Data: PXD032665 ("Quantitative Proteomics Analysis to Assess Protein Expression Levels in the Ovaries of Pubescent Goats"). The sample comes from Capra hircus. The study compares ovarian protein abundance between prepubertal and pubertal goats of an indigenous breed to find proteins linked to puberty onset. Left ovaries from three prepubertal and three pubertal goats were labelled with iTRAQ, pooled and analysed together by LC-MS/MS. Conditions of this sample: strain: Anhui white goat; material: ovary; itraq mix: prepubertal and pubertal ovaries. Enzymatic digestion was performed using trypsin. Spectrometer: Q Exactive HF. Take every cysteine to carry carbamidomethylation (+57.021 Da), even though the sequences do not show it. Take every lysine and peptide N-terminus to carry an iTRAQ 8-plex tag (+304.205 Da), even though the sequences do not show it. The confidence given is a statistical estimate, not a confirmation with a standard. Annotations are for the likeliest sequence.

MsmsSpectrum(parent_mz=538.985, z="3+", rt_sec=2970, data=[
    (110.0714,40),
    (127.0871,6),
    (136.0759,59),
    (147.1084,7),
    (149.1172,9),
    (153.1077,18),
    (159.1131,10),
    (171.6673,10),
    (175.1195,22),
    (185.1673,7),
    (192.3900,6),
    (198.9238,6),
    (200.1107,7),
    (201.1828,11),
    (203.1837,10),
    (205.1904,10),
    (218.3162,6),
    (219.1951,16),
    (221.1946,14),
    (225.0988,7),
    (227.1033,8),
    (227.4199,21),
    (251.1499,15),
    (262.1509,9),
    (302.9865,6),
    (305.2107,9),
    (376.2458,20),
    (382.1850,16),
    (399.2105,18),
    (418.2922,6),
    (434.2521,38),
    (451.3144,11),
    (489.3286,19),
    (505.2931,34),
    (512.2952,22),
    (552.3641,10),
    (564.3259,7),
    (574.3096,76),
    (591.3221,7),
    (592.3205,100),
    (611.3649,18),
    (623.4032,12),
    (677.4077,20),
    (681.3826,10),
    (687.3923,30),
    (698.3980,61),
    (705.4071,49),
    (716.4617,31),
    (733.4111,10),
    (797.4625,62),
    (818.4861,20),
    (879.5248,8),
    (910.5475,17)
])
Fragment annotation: 175.12 y1+ +R | 262.15 y2+ +S | 399.21 y3+ +H | 200.11 y3++ | 512.30 y4+ +L | 611.36 y5+ +V | 698.40 y6+ +S | 797.46 y7+ +V | 910.55 y8+ +I | 434.25 b1+ +E | 505.29 b2+ +A | 592.32 b3+ +S | 705.41 b4+ +I | 818.49 b5+ +I | 677.41 b10++ | 382.19 y3-NH3+ | 574.31 b3-H2O+ | 687.39 b4-H2O+ | 564.33 a3+ | 225.10 internal-HS | 251.15 internal-LH | 110.07 imm. H | 305.21 whole tag
Candidate peptides: {"EASIIVSVLHSR": "near certain"}
Modified residues: only the fixed ones
Calculated monoisotopic mass: 1613.9408 Da
Bond coverage: 11 of 11
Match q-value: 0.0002